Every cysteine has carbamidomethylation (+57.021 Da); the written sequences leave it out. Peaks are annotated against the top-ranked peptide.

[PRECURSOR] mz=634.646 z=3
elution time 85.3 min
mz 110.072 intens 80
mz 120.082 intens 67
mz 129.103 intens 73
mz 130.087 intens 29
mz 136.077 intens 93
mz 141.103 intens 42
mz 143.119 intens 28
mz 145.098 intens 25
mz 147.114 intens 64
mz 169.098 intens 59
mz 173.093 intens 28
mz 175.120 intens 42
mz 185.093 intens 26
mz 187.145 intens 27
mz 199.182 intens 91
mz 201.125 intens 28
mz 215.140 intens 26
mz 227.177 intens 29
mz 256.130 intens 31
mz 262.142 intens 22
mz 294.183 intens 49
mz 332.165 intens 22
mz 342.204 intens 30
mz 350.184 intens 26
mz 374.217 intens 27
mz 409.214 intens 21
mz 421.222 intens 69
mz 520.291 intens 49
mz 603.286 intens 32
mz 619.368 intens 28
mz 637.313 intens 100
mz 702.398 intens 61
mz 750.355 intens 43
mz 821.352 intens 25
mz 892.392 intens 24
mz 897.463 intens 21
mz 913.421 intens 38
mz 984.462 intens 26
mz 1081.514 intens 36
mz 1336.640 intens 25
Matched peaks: 110.07 Imm-H, 120.08 Imm-F, 129.10 y1-H2O, 130.09 y1-NH3, 147.11 y1, 199.18 a2, 227.18 b2, 262.14 y2, 332.17 internal-PFS, 342.20 b3, 821.35 y7, 892.39 y8, 897.46 b8, 1336.64 y12
Plausible peptides: {"ILDSHPFSIASVDEEDK": 0.99}
Modified residues: none
Theoretical neutral mass: 1900.9054 Da
Share of listed intensity explained: 36%
Backbone bonds with an ion: 8 of 16
Precursor neutral mass: 1900.916 Da
Order taken from the database: S4-H5, P6-S8, S11-E15

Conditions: The specimen is from Candida albicans. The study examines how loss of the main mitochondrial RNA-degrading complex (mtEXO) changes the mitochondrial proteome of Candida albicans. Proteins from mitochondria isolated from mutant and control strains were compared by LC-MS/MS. The peptides result from digestion with trypsin. Spectra were acquired by HCD fragmentation; the instrument was LTQ Orbitrap Elite.